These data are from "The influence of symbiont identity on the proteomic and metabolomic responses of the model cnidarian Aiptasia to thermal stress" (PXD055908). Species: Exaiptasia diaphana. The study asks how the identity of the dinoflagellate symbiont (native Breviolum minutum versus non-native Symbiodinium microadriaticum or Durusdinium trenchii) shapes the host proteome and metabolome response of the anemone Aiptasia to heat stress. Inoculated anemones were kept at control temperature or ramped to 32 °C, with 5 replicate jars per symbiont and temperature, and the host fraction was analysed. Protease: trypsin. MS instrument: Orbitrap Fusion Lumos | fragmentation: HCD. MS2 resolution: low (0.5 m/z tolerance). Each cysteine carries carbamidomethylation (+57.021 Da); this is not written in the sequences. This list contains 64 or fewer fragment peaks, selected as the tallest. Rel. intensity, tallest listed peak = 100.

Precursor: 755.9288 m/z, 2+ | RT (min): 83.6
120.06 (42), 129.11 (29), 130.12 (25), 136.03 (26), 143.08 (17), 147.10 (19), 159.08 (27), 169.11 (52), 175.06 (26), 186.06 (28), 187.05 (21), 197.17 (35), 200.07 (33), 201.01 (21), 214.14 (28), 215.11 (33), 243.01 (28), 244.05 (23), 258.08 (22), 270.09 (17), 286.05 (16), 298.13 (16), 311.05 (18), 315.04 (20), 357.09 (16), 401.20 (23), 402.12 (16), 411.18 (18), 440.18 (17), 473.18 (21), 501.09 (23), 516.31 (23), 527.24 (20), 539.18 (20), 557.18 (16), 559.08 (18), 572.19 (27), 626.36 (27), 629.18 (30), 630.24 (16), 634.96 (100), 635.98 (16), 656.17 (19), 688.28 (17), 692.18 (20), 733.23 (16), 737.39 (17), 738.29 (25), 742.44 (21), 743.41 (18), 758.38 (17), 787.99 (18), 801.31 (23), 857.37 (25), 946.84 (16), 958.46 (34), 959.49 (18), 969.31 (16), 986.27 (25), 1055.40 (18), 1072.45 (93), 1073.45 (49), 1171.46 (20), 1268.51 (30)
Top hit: LEPVNTDLIDIIR - 99%
Mods: none
Elemental formula: C67H115N17O22
Monoisotopic mass: 1509.8403 Da
Precursor mass error: +1.8 ppm
Matched intensity: 37%
Bonds covered: 10 of 12
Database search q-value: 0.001
Protein match: Uncharacterized protein (A0A913XNH7)
Residues: 136-148
Measured neutral mass: 1509.843 Da
Residues whose order the peaks leave open: L1-E2
Interpreted peaks: 175.06 [y1] | 215.11 [a2] | 243.01 [b2] | 270.09 [y2-H2O] | 401.20 [y3] | 411.18 [a4] | 516.31 [y4] | 629.18 [y5] | 630.24 [y5 13C] | 634.96 [y11^2] | 742.44 [y6] | 857.37 [y7] | 958.46 [y8] | 959.49 [y8 13C] | 1072.45 [y9] | 1073.45 [y9 13C] | 1171.46 [y10] | 1268.51 [y11]